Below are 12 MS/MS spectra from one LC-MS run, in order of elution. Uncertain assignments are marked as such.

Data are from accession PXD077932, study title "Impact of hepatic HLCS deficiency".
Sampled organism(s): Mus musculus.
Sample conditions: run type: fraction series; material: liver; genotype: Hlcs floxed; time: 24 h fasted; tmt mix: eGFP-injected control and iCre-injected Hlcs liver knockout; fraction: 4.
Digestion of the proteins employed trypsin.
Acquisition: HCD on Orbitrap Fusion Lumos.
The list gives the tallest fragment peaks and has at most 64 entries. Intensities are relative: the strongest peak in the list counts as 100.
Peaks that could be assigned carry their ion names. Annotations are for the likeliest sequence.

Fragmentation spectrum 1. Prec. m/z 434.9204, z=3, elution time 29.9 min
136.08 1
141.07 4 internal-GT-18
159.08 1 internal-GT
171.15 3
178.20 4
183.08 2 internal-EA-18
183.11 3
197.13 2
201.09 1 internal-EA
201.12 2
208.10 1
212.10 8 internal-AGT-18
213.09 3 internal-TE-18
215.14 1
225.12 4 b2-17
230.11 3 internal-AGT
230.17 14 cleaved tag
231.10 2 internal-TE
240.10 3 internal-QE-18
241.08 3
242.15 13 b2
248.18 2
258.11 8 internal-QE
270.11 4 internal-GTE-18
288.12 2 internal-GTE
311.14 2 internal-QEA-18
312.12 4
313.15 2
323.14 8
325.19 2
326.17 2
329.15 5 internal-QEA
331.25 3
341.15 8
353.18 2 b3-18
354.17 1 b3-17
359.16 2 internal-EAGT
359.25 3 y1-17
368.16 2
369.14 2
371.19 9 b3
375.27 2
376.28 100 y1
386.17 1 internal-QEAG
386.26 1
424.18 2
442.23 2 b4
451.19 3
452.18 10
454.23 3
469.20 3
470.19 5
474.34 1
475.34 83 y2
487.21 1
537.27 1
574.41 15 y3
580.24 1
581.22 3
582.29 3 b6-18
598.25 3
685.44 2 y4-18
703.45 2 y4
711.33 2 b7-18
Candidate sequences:
* IQEAGTEVVK[TMT6plex] (prob. 99%)

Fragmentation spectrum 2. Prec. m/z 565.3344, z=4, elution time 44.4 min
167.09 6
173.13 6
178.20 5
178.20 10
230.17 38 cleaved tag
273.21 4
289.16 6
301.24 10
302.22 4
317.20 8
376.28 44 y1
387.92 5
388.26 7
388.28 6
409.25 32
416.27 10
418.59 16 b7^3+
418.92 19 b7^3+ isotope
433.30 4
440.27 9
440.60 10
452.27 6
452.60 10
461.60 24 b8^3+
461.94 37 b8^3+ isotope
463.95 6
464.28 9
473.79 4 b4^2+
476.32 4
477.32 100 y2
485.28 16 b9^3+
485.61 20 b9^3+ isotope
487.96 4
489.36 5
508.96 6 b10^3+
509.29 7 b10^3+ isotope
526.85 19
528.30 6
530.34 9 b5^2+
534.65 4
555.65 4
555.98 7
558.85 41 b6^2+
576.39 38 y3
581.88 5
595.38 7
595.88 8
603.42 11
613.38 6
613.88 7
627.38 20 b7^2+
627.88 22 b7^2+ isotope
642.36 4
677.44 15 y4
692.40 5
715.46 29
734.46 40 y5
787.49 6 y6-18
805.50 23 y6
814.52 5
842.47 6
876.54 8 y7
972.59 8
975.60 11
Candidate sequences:
* [TMT6plex]-K[TMT6plex]P[Oxidation]M[Oxidation]VLGHEAAGTVTK[TMT6plex] (prob. 75%)

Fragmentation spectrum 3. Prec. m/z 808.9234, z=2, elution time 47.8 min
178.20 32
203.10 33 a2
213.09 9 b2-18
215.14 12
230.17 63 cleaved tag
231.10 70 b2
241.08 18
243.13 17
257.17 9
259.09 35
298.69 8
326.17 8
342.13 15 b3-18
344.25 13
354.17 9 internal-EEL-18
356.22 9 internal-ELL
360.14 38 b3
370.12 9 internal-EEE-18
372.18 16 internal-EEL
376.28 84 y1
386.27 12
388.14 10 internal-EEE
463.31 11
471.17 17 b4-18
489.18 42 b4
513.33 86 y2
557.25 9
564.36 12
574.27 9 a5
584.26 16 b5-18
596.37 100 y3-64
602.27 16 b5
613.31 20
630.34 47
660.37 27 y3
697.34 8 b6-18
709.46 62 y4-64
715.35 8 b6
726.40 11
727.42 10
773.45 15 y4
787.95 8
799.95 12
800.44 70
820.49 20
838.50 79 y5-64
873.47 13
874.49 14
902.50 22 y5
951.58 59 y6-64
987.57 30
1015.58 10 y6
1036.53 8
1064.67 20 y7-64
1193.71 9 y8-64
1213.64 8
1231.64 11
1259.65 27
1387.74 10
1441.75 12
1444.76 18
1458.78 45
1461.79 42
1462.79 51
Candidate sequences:
* TEEELLEIM[Oxidation]HK[TMT6plex] (prob. 99%)

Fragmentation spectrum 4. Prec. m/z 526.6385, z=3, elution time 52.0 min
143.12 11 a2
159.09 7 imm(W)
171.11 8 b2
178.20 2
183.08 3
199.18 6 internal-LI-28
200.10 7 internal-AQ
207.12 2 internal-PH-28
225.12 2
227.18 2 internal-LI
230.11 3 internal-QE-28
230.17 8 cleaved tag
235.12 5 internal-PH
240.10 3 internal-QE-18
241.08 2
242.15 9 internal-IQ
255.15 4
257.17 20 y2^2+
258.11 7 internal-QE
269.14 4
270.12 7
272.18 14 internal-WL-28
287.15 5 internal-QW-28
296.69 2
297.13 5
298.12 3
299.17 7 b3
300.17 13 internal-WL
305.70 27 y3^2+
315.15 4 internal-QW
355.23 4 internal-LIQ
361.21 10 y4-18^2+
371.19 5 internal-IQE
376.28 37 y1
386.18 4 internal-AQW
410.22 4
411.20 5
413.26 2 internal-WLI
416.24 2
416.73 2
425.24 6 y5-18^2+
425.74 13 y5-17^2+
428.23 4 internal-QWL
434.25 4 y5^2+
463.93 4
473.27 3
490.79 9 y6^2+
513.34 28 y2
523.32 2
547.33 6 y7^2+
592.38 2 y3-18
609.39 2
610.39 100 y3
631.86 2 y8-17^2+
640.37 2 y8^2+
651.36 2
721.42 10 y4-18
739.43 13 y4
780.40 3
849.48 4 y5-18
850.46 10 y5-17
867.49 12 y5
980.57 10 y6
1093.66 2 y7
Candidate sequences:
* VAQWLIQEPHK[TMT6plex] (prob. 99%)

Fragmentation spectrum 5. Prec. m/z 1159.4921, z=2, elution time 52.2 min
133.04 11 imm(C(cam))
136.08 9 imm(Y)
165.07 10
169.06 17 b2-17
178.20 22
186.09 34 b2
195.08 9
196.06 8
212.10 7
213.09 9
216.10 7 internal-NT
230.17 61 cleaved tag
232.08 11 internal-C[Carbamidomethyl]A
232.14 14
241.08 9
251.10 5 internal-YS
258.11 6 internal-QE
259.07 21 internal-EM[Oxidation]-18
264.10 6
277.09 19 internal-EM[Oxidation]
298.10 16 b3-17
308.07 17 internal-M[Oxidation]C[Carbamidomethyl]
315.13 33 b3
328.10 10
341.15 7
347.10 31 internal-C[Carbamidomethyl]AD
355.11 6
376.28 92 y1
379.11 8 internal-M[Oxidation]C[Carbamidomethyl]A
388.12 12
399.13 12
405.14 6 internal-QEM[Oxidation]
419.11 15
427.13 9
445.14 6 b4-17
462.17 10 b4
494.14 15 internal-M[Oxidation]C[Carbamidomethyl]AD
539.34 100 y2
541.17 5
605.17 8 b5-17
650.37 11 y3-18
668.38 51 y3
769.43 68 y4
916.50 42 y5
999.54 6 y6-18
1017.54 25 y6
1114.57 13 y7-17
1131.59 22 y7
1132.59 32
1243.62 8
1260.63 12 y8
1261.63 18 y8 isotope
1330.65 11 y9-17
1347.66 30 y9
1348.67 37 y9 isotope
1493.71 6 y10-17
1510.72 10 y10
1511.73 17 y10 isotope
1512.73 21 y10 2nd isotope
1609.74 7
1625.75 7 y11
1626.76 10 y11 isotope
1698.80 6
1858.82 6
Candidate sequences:
* GQEM[Oxidation]C[Carbamidomethyl]ADYSENTFTEYK[TMT6plex] (prob. 99%)

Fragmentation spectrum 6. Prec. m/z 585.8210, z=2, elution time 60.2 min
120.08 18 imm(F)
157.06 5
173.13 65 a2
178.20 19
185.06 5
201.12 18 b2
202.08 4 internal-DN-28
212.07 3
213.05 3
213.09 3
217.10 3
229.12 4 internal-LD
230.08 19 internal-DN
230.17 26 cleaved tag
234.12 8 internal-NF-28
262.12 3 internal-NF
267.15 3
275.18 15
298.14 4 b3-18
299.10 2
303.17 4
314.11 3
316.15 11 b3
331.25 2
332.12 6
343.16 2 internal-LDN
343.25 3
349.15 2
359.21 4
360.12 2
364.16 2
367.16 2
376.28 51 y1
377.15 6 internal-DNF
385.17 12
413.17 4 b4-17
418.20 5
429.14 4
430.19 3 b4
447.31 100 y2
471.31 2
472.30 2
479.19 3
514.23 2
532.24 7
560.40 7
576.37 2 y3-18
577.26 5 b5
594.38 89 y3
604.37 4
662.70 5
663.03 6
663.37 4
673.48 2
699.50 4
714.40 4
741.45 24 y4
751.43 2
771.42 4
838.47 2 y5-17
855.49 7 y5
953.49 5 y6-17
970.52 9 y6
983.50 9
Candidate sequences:
* SLDNFFAK[TMT6plex] (prob. 99%)

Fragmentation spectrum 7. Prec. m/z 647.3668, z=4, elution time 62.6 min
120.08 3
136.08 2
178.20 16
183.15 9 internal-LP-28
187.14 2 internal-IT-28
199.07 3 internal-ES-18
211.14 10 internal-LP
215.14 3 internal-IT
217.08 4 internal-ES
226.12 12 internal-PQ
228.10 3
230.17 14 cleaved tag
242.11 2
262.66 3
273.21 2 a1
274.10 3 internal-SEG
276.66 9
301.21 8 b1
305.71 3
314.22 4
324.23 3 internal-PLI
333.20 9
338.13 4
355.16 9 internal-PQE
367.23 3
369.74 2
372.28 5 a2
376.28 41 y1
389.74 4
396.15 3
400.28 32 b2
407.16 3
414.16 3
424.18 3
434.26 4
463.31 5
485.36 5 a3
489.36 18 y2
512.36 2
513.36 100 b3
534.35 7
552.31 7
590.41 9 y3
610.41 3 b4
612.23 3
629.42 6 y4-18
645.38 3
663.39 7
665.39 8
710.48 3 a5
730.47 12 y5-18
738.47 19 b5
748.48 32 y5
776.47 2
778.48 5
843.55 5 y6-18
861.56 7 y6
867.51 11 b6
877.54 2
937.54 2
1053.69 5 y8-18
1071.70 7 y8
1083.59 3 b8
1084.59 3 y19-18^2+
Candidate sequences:
* [TMT6plex]-AVLPQESEGSGTEPLITGTLK[TMT6plex] as its M+1 isotope (prob. 99%)

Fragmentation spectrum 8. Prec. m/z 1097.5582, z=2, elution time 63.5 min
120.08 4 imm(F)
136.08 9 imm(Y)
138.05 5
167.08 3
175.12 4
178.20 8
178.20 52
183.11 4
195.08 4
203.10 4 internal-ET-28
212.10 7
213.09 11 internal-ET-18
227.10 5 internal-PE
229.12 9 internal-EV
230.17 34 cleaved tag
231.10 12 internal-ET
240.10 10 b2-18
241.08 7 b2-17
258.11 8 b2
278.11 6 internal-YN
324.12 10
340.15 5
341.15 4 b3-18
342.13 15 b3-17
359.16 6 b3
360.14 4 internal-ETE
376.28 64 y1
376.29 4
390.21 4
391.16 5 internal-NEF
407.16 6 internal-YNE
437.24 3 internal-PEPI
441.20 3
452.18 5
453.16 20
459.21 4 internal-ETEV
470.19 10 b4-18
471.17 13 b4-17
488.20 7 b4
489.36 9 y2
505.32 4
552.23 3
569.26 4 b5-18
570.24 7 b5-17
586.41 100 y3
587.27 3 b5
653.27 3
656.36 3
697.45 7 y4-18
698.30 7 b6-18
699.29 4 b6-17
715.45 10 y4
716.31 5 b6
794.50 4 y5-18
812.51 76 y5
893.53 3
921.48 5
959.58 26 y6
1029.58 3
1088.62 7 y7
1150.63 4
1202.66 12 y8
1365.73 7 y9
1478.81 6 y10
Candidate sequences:
* QETEVELYNEFPEPIK[TMT6plex] (prob. 99%)

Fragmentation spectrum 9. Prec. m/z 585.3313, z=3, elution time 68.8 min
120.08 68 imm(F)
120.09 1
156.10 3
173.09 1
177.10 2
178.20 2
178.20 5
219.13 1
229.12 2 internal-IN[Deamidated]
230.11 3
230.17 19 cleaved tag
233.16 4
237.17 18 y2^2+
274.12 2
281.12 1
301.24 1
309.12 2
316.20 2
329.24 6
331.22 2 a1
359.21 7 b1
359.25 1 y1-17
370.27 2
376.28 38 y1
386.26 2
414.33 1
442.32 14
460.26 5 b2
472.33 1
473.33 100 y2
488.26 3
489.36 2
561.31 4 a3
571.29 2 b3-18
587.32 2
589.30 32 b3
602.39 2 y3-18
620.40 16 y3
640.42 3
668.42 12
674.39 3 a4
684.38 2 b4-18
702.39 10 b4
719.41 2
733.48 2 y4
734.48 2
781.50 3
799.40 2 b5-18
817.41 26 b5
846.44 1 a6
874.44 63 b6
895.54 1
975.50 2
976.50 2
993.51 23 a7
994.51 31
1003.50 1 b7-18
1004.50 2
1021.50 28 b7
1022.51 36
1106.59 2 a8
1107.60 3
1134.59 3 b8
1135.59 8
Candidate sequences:
* [TMT6plex]-ETEIN[Deamidated]GFLFPK[TMT6plex] (prob. 99%)

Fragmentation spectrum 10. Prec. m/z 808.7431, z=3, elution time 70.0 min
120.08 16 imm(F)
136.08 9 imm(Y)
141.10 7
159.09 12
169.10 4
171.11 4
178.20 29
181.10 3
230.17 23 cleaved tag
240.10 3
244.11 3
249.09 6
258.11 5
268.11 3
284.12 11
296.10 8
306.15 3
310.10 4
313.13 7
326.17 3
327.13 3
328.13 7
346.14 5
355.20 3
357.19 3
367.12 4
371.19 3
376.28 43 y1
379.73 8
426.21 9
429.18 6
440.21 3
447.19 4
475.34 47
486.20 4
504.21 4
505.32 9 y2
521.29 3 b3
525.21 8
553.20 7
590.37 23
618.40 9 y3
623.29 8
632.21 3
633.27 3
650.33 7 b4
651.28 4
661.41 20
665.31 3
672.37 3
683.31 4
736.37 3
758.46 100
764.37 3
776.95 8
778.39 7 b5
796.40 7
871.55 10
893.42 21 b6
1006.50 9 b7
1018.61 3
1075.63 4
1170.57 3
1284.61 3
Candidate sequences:
* [TMT6plex]-GSFEQDLYNMNNYLEK[TMT6plex] as its M+1 isotope (prob. 85%)

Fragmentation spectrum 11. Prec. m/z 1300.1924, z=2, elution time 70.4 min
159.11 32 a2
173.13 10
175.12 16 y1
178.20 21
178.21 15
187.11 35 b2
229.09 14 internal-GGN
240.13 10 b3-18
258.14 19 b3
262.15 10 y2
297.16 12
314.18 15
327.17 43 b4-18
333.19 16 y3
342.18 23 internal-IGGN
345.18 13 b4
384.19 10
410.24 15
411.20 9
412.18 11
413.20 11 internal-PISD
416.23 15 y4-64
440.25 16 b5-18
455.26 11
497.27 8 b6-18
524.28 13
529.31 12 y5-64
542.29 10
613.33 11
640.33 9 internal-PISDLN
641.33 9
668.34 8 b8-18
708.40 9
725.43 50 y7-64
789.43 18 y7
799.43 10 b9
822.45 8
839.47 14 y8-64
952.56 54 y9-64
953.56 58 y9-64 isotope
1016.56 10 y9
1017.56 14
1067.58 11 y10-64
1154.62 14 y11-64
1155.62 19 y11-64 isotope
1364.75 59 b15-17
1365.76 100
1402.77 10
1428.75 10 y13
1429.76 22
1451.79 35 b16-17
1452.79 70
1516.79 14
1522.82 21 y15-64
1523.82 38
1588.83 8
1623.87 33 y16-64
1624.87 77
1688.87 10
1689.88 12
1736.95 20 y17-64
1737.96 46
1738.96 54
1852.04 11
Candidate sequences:
* SVASIGGNIITASPISDLNPVLM[Oxidation]ASR (prob. 85%)

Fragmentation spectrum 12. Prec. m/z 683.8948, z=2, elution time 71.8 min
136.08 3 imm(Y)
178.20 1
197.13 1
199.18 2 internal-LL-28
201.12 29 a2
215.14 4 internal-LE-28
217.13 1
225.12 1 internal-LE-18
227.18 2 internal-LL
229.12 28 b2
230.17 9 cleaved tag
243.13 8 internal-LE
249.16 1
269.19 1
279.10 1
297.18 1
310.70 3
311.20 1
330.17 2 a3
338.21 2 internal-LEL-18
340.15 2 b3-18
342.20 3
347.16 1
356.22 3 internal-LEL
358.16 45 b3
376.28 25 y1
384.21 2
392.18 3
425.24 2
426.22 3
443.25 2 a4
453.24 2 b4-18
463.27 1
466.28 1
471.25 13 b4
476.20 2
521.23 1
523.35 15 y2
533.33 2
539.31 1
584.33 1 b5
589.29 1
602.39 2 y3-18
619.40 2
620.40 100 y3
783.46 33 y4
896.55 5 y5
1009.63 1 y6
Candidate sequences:
* DLELLYPFK[TMT6plex] (prob. 99%)